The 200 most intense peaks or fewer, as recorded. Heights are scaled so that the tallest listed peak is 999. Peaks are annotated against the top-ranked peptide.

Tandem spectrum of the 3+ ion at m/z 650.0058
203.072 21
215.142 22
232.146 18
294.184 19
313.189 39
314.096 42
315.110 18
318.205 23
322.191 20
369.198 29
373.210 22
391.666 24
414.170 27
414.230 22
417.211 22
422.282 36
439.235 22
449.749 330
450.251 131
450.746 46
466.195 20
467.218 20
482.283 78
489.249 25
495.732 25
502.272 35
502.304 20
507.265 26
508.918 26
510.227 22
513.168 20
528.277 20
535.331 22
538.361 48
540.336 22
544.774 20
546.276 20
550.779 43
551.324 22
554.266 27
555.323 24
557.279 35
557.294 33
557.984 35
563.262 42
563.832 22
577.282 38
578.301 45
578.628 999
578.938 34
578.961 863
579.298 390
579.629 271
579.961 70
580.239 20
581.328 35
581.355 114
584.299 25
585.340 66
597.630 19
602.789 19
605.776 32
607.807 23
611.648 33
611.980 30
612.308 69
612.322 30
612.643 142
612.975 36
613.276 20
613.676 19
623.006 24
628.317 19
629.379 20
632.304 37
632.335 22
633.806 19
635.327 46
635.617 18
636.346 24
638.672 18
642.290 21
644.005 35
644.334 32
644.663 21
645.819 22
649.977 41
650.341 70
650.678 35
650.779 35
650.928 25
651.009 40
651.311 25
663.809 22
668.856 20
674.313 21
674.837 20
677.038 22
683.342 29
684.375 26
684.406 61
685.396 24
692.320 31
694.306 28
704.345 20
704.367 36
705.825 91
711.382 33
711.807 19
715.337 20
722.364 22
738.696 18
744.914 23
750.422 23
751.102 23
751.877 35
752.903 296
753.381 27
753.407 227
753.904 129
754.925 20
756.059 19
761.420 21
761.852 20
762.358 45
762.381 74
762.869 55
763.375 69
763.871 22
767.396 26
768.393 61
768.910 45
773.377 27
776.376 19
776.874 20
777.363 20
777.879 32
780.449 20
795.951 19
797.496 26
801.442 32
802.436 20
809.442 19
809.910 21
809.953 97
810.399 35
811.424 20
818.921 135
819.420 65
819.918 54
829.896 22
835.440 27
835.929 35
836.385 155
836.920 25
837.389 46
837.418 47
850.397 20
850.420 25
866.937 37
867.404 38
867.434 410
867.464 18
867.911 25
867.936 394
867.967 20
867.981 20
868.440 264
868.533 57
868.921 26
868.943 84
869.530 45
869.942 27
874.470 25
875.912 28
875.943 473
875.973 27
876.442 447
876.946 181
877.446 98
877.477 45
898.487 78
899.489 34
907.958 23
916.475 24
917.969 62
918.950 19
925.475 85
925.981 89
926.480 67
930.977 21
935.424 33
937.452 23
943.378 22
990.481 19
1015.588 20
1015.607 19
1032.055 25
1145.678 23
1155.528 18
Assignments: 369.198 y3, 482.283 y4, 581.355 y5, 801.442 y7, 898.487 y8, 449.749 y8^2, 507.265 y9^2, 550.779 y10^2, 632.304 y11^2, 705.825 y12^2, 762.358 y13^2, 818.921 y14^2, 546.276 y14^3, 867.434 y15^2, 578.628 y15^3, 917.969 y16^2, 612.308 y16^3, 215.142 b2, 538.361 b5, 685.396 b6, 809.910 y14-18^2, 810.399 y14-17^2, 835.440 y15-64^2, 294.184 b3-18, 644.005 prec-18^3, 417.211 internal PGYV, 513.168 internal M(ox)YSD, 450.251 y8^2 M+1, 578.961 y15^3 M+1, 579.298 y15^3 M+2, 579.629 y15^3 M+3, 612.643 y16^3 M+1, 612.975 y16^3 M+2, 644.334 prec-18^3 M+1, 644.663 prec-18^3 M+2, 819.420 y14^2 M+1, 819.918 y14^2 M+2, 867.936 y15^2 M+1, 868.440 y15^2 M+2, 868.943 y15^2 M+3, 899.489 y8 M+1
Ranking:
#1 ITPLLM(ox)YSDPGYVIHGR | 99%
Mods: oxidation on M6
Formula: C89H138N22O25S
Monoisotopic mass: 1946.9924 Da
Error: +1.6 ppm
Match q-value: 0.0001
Organism: Bos taurus
Measured neutral mass: 1946.996 Da
Order taken from the database: G11-Y12, H15-R17
Probably co-isolated: VVNTDYNQFAIVYFKK/3 at m/z 650.34, with 313.189 b3, 585.340 y4, 684.406 y5, 797.496 y6, 868.533 y7

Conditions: Species sampled: Bos taurus. The enzyme used for digestion was trypsin. The measurements were made on timsTOF Pro.